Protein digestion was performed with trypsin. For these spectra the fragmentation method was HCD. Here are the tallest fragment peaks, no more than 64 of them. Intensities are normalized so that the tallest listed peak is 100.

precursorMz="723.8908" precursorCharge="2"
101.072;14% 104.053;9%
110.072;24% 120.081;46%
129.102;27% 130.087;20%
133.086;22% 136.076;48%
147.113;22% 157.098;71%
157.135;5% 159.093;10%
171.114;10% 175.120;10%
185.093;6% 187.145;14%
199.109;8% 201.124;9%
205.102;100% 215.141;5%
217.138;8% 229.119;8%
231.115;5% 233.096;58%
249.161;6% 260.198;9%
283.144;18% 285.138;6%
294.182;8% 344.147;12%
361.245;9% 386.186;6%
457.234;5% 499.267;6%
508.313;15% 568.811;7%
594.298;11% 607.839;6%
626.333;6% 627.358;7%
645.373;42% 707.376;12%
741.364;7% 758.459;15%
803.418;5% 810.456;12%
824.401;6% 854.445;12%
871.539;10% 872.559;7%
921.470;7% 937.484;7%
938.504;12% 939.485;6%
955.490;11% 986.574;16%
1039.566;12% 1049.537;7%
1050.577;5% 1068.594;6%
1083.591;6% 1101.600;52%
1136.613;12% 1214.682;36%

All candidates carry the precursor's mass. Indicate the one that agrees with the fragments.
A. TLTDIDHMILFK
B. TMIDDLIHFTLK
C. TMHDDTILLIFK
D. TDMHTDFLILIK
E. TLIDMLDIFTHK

B - TMIDDLIHFTLK. Matching the b and y ions to the spectrum gives 3 for A, 13 for B, 5 for C, 3 for D and 3 for E.

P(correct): 0.99
Fragment annotation: y1 +K 147.113 | y2 +L 260.198 | y3 +T 361.245 | y4 +F 508.313 | y5 +H 645.373 | y6 +I 758.459 | y7 +L 871.539 | y8 +D 986.574 | y9 +D 1101.600 | y10 +I 1214.682 | y10++ 607.839 | b2 +TM 233.096 | b10++ 594.298 | y1-H2O 129.102 | y1-NH3 130.087 | y5-H2O 627.358 | y9-H2O 1083.591 | a2 205.102 | internal-TL-CO 187.145 | internal-ID-CO 201.124 | internal-TL 215.141 | internal-ID 229.119 | internal-HF 285.138 | internal-IDD 344.147 | internal-HFT 386.186 | internal-IDDL 457.234 | internal-IHFT 499.267 | M immonium 104.053 | H immonium 110.072 | F immonium 120.081